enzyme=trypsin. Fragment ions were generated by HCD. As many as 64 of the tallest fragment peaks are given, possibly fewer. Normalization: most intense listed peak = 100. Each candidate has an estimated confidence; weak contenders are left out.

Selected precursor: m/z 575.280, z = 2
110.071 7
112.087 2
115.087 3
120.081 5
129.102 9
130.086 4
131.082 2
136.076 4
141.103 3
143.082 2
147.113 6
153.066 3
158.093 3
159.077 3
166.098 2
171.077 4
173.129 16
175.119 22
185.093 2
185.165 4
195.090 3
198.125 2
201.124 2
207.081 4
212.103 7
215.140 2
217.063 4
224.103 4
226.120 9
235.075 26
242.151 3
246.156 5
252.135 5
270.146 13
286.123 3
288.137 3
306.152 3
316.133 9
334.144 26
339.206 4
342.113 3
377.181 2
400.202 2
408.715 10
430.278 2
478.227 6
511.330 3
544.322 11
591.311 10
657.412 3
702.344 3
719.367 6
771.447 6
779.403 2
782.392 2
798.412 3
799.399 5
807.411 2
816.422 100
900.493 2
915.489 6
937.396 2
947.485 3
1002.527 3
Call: M(+15.99)SVPQLTSDR [high]
Intensity explained: 66%; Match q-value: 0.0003; Observed mass: 1148.545 Da; Residues the ladder does not order: S8-D9
Ion assignments: 175.12 (y1), 377.18 (y3), 478.23 (y4), 591.31 (y5), 719.37 (y6), 816.42 (y7), 408.72 (y7^2+), 915.49 (y8), 1002.53 (y9), 235.08 (b2), 334.14 (b3), 158.09 (y1-NH3), 702.34 (y6-NH3), 798.41 (y7-H2O), 799.40 (y7-NH3), 400.20 (y7-NH3^2+), 171.08 (b2-CH4SO), 217.06 (b2-H2O), 270.15 (b3-CH4SO), 316.13 (b3-H2O), 207.08 (a2), 306.15 (a3), 198.13 (PQ-CO internal), 215.14 (LT internal), 226.12 (PQ internal), 242.15 (QL internal), 339.21 (PQL internal), 112.09 (imm R-NH3)